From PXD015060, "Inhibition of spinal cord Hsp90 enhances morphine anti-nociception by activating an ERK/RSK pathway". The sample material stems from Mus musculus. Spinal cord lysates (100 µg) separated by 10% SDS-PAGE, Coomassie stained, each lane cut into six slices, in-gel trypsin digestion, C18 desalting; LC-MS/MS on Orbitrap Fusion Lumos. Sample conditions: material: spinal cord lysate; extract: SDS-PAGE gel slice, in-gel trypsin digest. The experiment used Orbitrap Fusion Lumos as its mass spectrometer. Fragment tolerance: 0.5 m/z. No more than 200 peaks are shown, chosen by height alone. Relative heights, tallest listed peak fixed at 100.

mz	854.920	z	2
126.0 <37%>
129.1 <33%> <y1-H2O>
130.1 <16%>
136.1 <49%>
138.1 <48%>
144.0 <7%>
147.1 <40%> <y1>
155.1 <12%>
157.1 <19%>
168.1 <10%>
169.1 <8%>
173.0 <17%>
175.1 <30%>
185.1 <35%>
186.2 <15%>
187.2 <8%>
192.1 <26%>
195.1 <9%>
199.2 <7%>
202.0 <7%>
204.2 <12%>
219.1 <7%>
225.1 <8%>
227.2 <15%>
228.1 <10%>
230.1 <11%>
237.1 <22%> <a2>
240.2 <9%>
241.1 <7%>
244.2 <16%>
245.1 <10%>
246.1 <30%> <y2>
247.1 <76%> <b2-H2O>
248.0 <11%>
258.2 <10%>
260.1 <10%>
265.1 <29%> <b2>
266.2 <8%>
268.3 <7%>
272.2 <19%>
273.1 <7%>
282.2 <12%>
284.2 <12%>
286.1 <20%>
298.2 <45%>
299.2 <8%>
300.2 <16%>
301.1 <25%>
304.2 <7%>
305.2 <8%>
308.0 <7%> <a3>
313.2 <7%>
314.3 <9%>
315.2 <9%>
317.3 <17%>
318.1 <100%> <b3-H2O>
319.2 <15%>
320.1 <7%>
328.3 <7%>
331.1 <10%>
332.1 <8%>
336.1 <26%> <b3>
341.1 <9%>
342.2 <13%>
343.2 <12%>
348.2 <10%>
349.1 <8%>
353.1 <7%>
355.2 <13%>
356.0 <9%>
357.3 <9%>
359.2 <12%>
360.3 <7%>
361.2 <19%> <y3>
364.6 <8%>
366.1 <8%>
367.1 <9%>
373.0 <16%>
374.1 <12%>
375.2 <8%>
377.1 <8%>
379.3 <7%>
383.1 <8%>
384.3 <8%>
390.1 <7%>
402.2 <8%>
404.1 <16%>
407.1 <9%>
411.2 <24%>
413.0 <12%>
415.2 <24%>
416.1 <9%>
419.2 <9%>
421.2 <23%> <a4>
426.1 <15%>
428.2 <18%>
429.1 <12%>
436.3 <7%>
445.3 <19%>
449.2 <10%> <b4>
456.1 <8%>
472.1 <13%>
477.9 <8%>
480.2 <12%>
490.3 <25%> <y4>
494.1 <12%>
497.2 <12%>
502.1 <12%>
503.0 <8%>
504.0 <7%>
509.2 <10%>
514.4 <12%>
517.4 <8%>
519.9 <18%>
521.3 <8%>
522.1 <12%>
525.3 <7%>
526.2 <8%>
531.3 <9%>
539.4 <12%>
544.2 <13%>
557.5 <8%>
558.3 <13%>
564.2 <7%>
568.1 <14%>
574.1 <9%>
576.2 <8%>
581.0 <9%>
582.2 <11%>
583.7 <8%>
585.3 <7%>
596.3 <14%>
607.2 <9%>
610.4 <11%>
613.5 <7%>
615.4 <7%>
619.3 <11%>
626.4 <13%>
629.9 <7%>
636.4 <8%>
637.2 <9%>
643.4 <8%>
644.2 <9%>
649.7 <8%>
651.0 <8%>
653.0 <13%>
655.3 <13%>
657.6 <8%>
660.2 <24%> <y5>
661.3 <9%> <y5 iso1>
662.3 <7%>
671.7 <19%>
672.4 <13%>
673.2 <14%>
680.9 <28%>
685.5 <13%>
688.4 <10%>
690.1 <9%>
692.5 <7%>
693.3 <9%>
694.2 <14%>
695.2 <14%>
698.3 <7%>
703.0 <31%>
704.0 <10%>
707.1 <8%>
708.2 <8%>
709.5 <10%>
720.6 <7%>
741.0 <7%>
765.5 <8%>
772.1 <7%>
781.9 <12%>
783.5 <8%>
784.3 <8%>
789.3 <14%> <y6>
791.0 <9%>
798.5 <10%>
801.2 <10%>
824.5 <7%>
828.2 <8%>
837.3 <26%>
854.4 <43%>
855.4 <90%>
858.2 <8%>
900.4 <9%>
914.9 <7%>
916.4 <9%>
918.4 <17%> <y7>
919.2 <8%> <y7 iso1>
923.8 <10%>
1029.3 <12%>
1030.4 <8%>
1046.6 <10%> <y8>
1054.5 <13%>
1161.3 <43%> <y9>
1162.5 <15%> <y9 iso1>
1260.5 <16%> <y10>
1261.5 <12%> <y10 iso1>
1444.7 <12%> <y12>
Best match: YTALVDQEEK[Acetyl]EDVK
Conf.: 0.99
Modifications: acetylation on K10; Monoisotopic mass: 1707.8203 Da; Explained intensity: 22%; From protein: ATP synthase peripheral stalk subunit d, mitochondrial (Atp5pd, Q9DCX2); Protein's organism: Mus musculus; Observed mass: 1707.825 Da